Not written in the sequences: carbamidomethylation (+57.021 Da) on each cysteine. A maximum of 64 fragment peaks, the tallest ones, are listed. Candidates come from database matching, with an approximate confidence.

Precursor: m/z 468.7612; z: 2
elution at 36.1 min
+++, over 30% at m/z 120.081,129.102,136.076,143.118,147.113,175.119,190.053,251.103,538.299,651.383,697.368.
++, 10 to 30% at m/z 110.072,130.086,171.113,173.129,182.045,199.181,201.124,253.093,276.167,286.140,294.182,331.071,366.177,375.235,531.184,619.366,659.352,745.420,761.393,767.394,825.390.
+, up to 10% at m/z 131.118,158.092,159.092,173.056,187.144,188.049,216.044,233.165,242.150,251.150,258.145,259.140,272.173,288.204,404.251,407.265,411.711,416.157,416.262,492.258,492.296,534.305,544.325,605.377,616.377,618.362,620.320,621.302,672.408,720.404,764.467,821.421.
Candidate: GDIIYVTR
Assignment confidence: very high
Lower-ranked matches: none found
Modified residues: none; Theoretical neutral mass: 935.5076 Da; Share of listed intensity explained: 30%; Bond coverage: 6 of 7; Protein: Rho guanine nucleotide exchange factor 6 (Arhgef6, Q8K4I3); Residues: 183-190; Taxon: Mus musculus; Residues whose order the peaks leave open: G1-D2
Peaks accounted for:
| m/z | ion |
|---|---|
| 175.119 | y1 |
| 276.167 | y2 |
| 375.235 | y3 |
| 538.299 | y4 |
| 651.383 | y5 |
| 764.467 | y6 |
| 173.056 | b2 |
| 286.140 | b3 |
| 158.092 | y1-NH3 |
| 259.140 | y2-NH3 |
| 258.145 | a3 |
| 136.076 | imm. Y |
Likely interfering peptide: DYDHLFK, 2+, precursor 469.22. Ions: y1 147.113, y2 294.182, y3 407.265, b4 531.184, y4 544.325, y5 659.352

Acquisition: The sample is from Mus musculus. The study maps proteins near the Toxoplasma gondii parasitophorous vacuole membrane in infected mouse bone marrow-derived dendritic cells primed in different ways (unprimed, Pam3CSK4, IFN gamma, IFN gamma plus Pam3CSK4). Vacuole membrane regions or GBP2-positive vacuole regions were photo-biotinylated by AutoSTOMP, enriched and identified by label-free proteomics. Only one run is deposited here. Proteolytic enzyme: trypsin. For these measurements the instrument was Q Exactive HF and fragmentation was done by HCD.